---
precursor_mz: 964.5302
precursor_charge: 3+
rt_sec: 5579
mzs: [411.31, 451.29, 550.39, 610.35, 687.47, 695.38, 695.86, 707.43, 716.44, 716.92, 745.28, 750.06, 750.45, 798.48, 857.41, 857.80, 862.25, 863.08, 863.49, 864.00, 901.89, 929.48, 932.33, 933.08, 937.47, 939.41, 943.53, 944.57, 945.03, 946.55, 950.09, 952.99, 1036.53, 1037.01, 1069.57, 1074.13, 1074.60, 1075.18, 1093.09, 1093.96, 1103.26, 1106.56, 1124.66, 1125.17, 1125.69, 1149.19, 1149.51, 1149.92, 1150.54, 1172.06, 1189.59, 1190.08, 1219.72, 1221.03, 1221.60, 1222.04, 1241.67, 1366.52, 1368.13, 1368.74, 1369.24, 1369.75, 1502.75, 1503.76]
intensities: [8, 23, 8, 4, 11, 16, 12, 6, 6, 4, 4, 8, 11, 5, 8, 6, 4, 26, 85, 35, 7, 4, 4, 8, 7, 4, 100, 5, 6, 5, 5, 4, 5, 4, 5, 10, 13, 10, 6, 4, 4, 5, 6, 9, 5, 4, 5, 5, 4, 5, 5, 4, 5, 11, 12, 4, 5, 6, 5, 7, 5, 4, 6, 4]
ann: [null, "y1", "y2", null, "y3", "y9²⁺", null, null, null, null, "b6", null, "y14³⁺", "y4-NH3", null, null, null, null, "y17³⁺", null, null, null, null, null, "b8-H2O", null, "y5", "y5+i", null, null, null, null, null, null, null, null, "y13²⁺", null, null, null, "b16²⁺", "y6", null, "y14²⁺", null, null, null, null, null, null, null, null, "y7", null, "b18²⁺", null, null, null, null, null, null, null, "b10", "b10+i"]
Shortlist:
1. [+42.0106]-M[+15.9949]DPLETPIK[+304.2071]DGILYQQHVK[+304.2071] (confident)
PTMs: acetylation on the N-terminus, oxidation on M1, a TMTpro tag on K9 and a TMTpro tag on K19 | Calculated mass: 2890.5760 Da | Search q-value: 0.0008 | Protein: Docking protein 3 (DOK3, Q7L591) | Organism: Homo sapiens | Measured neutral mass: 2890.569 Da

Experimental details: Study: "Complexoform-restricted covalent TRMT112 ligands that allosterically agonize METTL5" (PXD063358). The sample analysed here came from Homo sapiens. Sample conditions: strain: Ramos; material: cells; extract: streptavidin enrichment of probe-labelled proteins (protein-directed ABPP); method: TMT multiplex, MS3, Orbitrap; multiplexed conditions: DMSO or competitors FWG-1A, FWG-1B, FWG-2A, FWG-2B (50 µM, 3 h) followed by alkyne probes FWG-3A, FWG-3B, FWG-4A, FWG-4B (10 µM, 1 h); fraction: 07. Proteins were proteolysed with trypsin. Fragmentation | CID. MS2 resolution: low (0.5 m/z tolerance).